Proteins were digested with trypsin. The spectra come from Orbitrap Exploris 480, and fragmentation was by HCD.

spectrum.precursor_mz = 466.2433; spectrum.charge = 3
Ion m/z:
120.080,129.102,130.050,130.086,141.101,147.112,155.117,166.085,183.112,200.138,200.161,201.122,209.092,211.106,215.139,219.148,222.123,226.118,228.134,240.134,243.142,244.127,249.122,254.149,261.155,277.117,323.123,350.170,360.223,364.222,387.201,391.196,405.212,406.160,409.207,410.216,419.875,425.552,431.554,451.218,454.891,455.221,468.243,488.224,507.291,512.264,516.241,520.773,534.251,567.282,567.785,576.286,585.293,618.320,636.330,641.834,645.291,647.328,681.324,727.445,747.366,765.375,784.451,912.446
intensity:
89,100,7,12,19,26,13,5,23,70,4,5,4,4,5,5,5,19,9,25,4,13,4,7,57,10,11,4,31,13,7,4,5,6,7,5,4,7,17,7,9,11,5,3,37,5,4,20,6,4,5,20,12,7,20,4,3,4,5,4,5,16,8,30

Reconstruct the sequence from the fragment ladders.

The precursor at m/z 466.2433, charge 3+, has a neutral mass of 1395.708 Da.

In the y series, reading runs from the C-terminus and begins at water plus a proton (19.018):
y1 147.112: +128.094 = K
y2 261.155: +114.043 = N
y3 360.223: +99.068 = V
y4 507.291: +147.068 = F
y5 636.330: +129.039 = E
y6 765.375: +129.045 = E
y7 912.446: +147.071 = F
Last y -> MH+ (whole peptide): 484.27 = a gap, left open

Sequence with mass gaps: {484.27}FEEFVNK.

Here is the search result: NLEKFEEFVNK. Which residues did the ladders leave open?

484.27: NLEK, 484.265 by calculation
The peptide's calculated mass is 1395.703 Da.

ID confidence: confident, 99%
Explained peaks: 120.080 = imm. F, 129.102 = y1-H2O, 130.086 = y1-NH3, 147.112 = y1, 200.138 = a2, 211.106 = b2-NH3, 228.134 = b2, 243.142 = b4(2+), 244.127 = y2-NH3, 249.122 = int. FE-CO, 254.149 = y4(2+), 261.155 = y2, 277.117 = int. FE, 360.223 = y3, 387.201 = int. EKF-H2O, 405.212 = int. EKF, 406.160 = int. FEE, 468.243 = b4-NH3, 507.291 = y4, 512.264 = y8-NH3(2+), 520.773 = y8(2+), 534.251 = int. EKFE, 576.286 = y9-H2O(2+), 585.293 = y9(2+), 618.320 = y5-H2O, 636.330 = y5, 641.834 = y10(2+), 747.366 = y6-H2O, 765.375 = y6, 912.446 = y7